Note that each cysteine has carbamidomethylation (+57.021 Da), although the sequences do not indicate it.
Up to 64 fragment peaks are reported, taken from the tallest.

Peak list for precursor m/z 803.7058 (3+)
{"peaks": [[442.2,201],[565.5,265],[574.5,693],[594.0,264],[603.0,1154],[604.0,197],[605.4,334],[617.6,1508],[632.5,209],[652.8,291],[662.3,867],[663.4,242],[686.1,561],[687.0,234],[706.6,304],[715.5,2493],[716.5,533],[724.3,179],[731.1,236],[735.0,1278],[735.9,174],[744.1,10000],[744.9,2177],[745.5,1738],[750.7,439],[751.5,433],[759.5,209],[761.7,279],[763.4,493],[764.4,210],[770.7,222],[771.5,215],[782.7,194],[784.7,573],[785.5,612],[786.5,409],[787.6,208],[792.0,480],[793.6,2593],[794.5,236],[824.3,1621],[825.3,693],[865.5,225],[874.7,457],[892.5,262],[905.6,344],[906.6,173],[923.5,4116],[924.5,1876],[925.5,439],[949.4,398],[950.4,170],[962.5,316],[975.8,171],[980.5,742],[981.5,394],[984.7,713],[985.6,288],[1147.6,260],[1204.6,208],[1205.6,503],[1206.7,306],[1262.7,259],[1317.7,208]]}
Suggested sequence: TGP[Oxidation]P[Oxidation]GP[Oxidation]P[Oxidation]GVVGPQGPTGETGPM[Oxidation]GER
Est. probability: 30%
Other candidates: TGP[Oxidation]P[Oxidation]GP[Oxidation]P[Oxidation]GVVGPQGPTGETGP[Oxidation]MGER (10%)
The site of the modification is ambiguous.
Precursor neutral mass: 2408.096 Da
Identified fragments (top candidate): 605.4 [y5+]; 662.3 [y6+ +G]; 763.4 [y7+ +T]; 892.5 [y8+ +E]; 949.4 [y9+ +G]; 1147.6 [y11+ +PT]; 1204.6 [y12+ +G]; 603.0 [y12++]; 715.5 [y14++ +PQ]; 744.1 [y15++ +G]; 793.6 [y16++ +V]; 984.7 [y20++]; 442.2 [b5+]; 923.5 [b10+]; 980.5 [b11+ +G]; 1205.6 [b13+ +PQ]; 1262.7 [b14+ +G]; 759.5 [b17++ +PTG]; 735.0 [y15-H2O++]; 962.5 [b11-H2O+]; 824.3 [b9+ or b18++]; 663.4 [y6+ isotope]; 764.4 [y7+ isotope]; 924.5 [b10+ isotope]; 950.4 [y9+ isotope]; 981.5 [b11+ isotope]; 1206.7 [b13+ isotope]

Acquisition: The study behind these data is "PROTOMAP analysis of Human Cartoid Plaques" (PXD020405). In terms of species, the sample is from Homo sapiens. Sample conditions: material: carotid atherosclerotic plaque tissue; clinical group: carotid atherosclerosis; method: SDS-PAGE in-gel tryptic digest, label-free LC-MS/MS; fraction: gel band 3. Digested with trypsin. Peptide fragmentation: CID. MS2 resolution: low (0.5 m/z tolerance).